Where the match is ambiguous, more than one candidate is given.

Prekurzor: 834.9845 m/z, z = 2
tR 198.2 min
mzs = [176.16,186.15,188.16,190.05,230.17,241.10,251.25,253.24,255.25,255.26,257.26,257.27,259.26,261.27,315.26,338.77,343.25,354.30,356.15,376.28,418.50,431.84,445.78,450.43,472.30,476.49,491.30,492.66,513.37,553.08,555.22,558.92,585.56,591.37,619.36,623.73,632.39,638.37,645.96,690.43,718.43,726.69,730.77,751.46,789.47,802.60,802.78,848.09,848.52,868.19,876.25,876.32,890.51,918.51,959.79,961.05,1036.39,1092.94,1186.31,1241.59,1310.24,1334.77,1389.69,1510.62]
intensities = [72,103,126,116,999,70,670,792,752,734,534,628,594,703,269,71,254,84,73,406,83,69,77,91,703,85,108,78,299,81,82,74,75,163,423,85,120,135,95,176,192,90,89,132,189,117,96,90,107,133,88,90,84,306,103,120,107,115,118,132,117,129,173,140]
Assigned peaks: 230.17 [tag ion] | 315.26 [a1] | 343.25 [b1] | 376.28 [y1] | 472.30 [b2] | 491.30 [y2] | 591.37 [a3] | 619.36 [b3] | 638.37 [y3] | 690.43 [a4] | 718.43 [b4] | 751.46 [y4] | 789.47 [b5] | 890.51 [a6] | 918.51 [b6]
Best hit: [TMT6plex]-LEFVAELFDK[TMT6plex] [0.99]
Modifications: a TMT 6/10/11-plex tag on the N-terminus and a TMT 6/10/11-plex tag on K10
Matched intensity: 32%
Bond coverage: 9 of 9
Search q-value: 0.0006
Protein's organism: Mytilus galloprovincialis
Neutral mass: 1667.954 Da
Residues whose order the peaks leave open: none

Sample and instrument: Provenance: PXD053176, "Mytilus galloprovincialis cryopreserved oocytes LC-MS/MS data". Sampled organism(s): Mytilus galloprovincialis. The study tests how two cryoprotectants, dimethyl sulfoxide and ethylene glycol, affect Mediterranean mussel oocytes, either alone with flash freezing or followed by monitored slow freezing, against seawater controls. Oocytes from four females were split into five treatments. The 20 samples were TMT-labelled and pooled, so each run holds a mix of conditions. The sample: material: oocytes; multiplexed conditions: seawater control, DMSO 1.5 M, ethylene glycol 1.5 M, each cryoprotectant with flash freezing or monitored slow freezing; fraction: 6. Cleavage enzyme: trypsin. The peptides were measured on LTQ Orbitrap Elite.